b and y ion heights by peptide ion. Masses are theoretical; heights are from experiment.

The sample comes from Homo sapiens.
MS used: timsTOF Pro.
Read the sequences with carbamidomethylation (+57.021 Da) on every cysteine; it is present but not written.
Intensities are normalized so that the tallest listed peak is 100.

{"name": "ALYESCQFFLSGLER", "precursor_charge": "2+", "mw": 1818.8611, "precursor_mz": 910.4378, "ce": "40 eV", "mz_values": [474.27, 561.30, 564.27, 674.38, 821.45, 968.52, 999.42, 1096.58, 1343.64], "intensity_values": [64, 53, 25, 63, 100, 47, 7, 25, 15], "annotation": ["y(4)", "y(5)", "b(5)", "y(6)", "y(7)", "y(8)", "b(8)", "y(9)", "y(11)"]}

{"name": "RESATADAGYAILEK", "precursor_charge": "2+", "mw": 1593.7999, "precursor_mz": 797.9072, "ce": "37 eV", "mz_values": [276.16, 389.24, 502.32, 545.27, 573.36, 731.33, 736.42, 793.45, 802.37, 859.39, 864.48, 1022.45, 1093.49, 1206.57, 1319.66, 1448.70], "intensity_values": [100, 59, 57, 50, 56, 27, 44, 26, 56, 89, 33, 37, 47, 13, 28, 23], "annotation": ["y(2)", "y(3)", "y(4)", "b(5)", "y(5)", "b(7)", "y(6)", "y(7)", "b(8)", "b(9)", "y(8)", "b(10)", "b(11)", "b(12)", "b(13)", "b(14)"]}

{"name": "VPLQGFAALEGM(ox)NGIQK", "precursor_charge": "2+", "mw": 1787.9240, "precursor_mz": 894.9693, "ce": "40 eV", "mz_values": [310.21, 388.26, 438.27, 445.28, 495.29, 559.32, 642.36, 706.36, 713.40, 763.38, 784.44, 892.42, 897.52, 1005.50, 1026.56, 1076.54, 1083.58, 1147.58, 1230.62, 1294.65, 1351.67, 1401.68, 1479.73, 1592.81], "intensity_values": [75, 41, 92, 12, 56, 41, 41, 23, 67, 74, 72, 80, 84, 100, 50, 51, 38, 36, 38, 24, 25, 11, 39, 32], "annotation": ["b(3)", "y(3)", "b(4)", "y(4)", "b(5)", "y(5)", "b(6)", "y(6)", "b(7)", "y(7)", "b(8)", "y(8)", "b(9)", "y(9)", "b(10)", "y(10)", "b(11)", "y(11)", "b(12)", "y(12)", "y(13)", "b(14)", "y(14)", "y(15)"]}